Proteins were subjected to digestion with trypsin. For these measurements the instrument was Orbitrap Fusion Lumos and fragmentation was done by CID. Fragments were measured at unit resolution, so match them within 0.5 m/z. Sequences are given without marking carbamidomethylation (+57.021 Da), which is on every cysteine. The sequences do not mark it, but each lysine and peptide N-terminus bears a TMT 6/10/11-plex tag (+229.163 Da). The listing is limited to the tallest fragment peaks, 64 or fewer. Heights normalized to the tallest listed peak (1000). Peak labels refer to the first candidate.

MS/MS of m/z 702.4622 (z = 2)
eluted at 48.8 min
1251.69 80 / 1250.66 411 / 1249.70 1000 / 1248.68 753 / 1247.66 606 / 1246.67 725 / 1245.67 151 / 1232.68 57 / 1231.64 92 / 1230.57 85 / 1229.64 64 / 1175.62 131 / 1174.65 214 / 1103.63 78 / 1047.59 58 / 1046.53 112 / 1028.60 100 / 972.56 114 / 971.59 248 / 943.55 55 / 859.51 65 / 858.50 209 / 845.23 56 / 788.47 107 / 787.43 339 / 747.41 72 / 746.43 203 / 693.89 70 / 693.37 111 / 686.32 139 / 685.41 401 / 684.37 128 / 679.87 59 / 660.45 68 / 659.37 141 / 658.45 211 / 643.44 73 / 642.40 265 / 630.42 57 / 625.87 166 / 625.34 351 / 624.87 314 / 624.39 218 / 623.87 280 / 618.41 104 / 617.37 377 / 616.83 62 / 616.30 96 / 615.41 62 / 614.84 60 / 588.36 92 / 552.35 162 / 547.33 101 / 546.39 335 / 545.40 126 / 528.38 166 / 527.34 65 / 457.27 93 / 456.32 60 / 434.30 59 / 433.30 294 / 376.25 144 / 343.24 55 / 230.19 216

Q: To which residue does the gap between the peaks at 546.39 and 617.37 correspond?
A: The spacing comes out at 70.98. That corresponds to alanine (A), residue mass 71.04.

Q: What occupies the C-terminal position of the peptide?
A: Lysine, i.e. K.

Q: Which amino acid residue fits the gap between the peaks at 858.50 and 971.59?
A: Here the gap is 113.09, a match for leucine or isoleucine (L/I) with its residue mass of 113.08.

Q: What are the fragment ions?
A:
ion	m/z
y4	617.37
b3	787.43
y3	546.39
y2	433.30
b5	971.59
b2	658.45
b4	858.50
y5	746.43
y3-H2O	528.38
y6(2+)	552.35
y1	376.25
b5 iso1	972.56
prec-H2O(2+)	693.37
b3 iso1	788.47
y4 iso1	618.41
y3 iso1	547.33
b6	1028.60
y6	1103.63
y5 iso1	747.41
b4 iso1	859.51
y2 iso1	434.30
a2	630.42
a5	943.55

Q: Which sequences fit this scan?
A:
1. AKEALGK, 0.99

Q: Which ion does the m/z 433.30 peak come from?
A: Peak at m/z 433.30, assigned y2: the last 2 residues (GK), charge 1+.

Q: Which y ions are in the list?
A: y1, y2, y3, y4, y5 and y6.

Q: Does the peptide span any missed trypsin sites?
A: Missed cleavages: 1; C-terminal to K2.

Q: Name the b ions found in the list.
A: b2, b3, b4, b5 and b6.